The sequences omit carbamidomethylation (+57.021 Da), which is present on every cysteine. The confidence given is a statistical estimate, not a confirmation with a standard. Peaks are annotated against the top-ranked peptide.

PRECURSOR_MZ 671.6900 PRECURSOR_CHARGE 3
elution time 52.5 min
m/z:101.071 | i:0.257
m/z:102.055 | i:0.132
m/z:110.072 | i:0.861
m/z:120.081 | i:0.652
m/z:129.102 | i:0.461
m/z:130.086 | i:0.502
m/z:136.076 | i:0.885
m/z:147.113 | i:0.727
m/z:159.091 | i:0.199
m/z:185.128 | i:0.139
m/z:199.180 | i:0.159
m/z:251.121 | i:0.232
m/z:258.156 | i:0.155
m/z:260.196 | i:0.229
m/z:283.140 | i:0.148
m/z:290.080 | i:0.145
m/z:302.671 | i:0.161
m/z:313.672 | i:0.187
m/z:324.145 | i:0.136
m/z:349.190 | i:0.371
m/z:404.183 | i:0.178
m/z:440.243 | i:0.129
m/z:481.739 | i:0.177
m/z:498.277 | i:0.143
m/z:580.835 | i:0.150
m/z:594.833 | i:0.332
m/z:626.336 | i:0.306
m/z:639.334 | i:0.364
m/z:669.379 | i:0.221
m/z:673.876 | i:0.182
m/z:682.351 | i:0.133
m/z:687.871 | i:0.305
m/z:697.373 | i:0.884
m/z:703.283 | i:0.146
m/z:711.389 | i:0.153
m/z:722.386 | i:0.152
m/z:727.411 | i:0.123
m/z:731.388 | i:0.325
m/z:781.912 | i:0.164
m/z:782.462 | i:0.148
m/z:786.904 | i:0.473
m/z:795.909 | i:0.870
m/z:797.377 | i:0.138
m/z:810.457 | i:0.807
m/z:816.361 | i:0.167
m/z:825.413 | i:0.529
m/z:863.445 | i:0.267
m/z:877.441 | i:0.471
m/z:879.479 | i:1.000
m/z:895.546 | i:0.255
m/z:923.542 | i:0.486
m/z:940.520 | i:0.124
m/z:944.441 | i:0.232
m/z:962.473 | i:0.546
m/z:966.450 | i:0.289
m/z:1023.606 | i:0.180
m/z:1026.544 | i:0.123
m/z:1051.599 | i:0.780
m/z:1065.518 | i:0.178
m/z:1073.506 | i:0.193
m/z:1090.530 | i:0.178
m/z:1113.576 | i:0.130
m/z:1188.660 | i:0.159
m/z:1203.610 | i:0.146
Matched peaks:
y1: 147.113
y2: 260.196
y5: 639.334
y6: 825.413
y7: 962.473
y7 2+: 481.739
y8: 1090.530
y9: 1203.610
b5: 498.277
b6: 626.336
b6 2+: 313.672
b7: 697.373
b7 2+: 349.190
b8: 810.457
b9: 923.542
b10: 1051.599
b11: 1188.660
b11 2+: 594.833
b12 2+: 687.871
b13 2+: 731.388
b14 2+: 795.909
b15 2+: 877.441
y1-H2O: 129.102
y1-NH3: 130.086
y8-NH3: 1073.506
b2-NH3 2+: 120.081
b13-H2O 2+: 722.386
b14-H2O 2+: 786.904
a7: 669.379
a8: 782.462
a9: 895.546
a10: 1023.606
int. AL: 185.128
int. HW: 324.145
immonium Q: 101.071
immonium E: 102.055
immonium H: 110.072
immonium Y: 136.076
immonium W: 159.091
Candidate sequences:
#1 VRGGQQALLQHWSEYIK - 0.99
Chemical formula: C91H141N27O25 | Precursor error: -5.5 ppm | Share of listed intensity explained: 75% | Bond coverage: 12 of 16 | From protein: Cullin-4A (CUL4A, Q13619) | Location: 329-345 | Species: Homo sapiens | Measured neutral mass: 2012.048 Da | Order taken from the database: V1-Q5

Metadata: Origin (species): Homo sapiens. Sample conditions: strain: HEK293; material: cells; extract: total proteome; method: SILAC labelling; fraction: 09. Peptides were generated by digestion with trypsin. Fragmentation by HCD.